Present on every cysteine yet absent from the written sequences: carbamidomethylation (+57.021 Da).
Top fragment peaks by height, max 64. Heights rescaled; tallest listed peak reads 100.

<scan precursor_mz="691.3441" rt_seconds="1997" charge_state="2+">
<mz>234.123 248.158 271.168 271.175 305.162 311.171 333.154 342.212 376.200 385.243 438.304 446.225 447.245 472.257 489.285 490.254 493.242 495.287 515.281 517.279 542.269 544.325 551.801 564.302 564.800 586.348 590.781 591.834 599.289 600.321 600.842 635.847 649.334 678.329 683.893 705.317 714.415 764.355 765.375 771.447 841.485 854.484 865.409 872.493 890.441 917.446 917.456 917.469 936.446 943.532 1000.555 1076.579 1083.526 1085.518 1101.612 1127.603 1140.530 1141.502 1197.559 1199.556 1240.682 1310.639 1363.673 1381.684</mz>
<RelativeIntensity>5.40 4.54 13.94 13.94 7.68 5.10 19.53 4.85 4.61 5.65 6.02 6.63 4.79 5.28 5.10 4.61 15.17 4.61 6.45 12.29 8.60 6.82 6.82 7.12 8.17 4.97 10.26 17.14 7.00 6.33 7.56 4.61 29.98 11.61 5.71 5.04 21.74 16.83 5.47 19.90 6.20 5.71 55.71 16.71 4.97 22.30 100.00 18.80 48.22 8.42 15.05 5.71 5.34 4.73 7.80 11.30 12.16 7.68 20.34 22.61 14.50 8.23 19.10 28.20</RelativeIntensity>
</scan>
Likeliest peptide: ALGGFATN[Deamidated]GVNMTK
Reliability: 0.99
Elemental formula: C59H96N16O20S | Error: +2.1 ppm | Matched intensity: 36% | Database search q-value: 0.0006 | Source protein: prephenate dehydratase (CCNA_03028, A0A0H3CAK0) | Location: 212-225 | Organism: Caulobacter vibrioides | Neutral mass: 1380.674 Da | Residues whose order the peaks leave open: G9-V10, N11-M12, T13-K14
Marked peaks: y2 at 248.158, int(GGFA) at 333.154, a6 at 489.285, y4 at 493.242, b6 at 517.279, y10 2+ at 542.269, y12 2+ at 599.289, b7-H2O at 600.321, y6 at 649.334, y7 at 764.355, y8 at 865.409, y9 at 936.446, y10 at 1083.526, y11 at 1140.530, y12 at 1197.559, y13 at 1310.639, precursor at 1381.684

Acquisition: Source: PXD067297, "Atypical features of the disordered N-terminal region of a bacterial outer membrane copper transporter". The sample was sourced from Caulobacter vibrioides NA1000. Sample details: strain: NA1000; medium: PYE. Proteins were subjected to digestion with trypsin. Spectrometer: timsTOF Pro.